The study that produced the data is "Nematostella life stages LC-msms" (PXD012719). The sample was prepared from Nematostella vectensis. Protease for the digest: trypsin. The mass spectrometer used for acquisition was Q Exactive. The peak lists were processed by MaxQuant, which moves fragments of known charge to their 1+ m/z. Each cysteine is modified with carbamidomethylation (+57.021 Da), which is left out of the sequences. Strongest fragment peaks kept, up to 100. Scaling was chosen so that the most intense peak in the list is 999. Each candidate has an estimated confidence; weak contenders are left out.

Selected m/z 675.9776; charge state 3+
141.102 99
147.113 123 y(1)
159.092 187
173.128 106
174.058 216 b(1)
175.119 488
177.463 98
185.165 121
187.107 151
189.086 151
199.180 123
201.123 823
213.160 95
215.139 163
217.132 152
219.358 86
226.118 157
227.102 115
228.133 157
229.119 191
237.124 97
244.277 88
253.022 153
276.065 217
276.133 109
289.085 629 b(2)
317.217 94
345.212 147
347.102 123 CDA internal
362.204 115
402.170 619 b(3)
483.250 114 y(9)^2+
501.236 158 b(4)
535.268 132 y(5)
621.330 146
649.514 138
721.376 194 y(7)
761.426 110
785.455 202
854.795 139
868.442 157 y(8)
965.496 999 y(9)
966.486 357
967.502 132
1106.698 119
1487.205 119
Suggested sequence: [+42.0106]-MDLVDVCDAPFSVSDSVK
Probability: 99%
Mods: acetylation on the N-terminus
Calculated mass: 2024.9071 Da
Precursor error: +1.9 ppm
Share of listed intensity explained: 37%
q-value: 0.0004
Protein's organism: Nematostella vectensis
Residues the ladder does not order: D5-A9, S12-V13, S14-V17